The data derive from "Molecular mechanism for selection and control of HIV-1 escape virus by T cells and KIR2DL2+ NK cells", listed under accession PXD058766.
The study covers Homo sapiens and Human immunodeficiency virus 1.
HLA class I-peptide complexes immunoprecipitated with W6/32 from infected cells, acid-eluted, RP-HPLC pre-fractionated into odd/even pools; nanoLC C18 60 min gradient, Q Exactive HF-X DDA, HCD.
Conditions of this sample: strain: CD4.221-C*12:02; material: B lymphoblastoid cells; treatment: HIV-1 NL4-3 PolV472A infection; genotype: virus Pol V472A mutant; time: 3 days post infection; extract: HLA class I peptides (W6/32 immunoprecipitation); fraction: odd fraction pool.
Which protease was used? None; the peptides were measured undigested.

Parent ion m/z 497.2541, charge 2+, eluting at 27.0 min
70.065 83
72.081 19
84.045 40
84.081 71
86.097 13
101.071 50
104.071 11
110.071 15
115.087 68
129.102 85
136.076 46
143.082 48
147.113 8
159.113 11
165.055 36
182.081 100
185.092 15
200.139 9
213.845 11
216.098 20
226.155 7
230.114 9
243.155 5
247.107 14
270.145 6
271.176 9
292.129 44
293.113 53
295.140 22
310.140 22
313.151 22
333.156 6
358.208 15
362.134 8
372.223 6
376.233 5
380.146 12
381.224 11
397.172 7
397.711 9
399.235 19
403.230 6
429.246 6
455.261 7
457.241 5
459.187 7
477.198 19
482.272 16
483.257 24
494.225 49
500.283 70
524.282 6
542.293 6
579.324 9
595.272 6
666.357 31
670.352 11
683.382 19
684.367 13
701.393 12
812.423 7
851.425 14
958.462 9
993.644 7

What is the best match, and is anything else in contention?
AAKQTPSQY
Chance of being right: 99%
Also possible: none

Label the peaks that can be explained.
70.065 → imm(P)
84.045 → imm(Q-NH3)
84.081 → imm(K-NH3)
101.071 → imm(Q)
115.087 → a2
136.076 → imm(Y)
143.082 → b2
182.081 → y1
185.092 → int. PS
200.139 → int. AK
216.098 → int. SQ
230.114 → int. QT
271.176 → b3
292.129 → y2-H2O
293.113 → y2-NH3
295.140 → int. PSQ-H2O
310.140 → y2
313.151 → int. PSQ
358.208 → int. KQT
380.146 → y3-NH3
381.224 → b4-H2O
397.172 → y3
397.711 → b8-H2O(2+)
399.235 → b4
429.246 → int. AKQT
455.261 → int. KQTP
477.198 → y4-NH3
482.272 → b5-H2O
483.257 → b5-NH3
494.225 → y4
500.283 → b5
579.324 → b6-H2O
595.272 → y5
666.357 → b7-H2O
684.367 → b7
812.423 → b8
851.425 → y7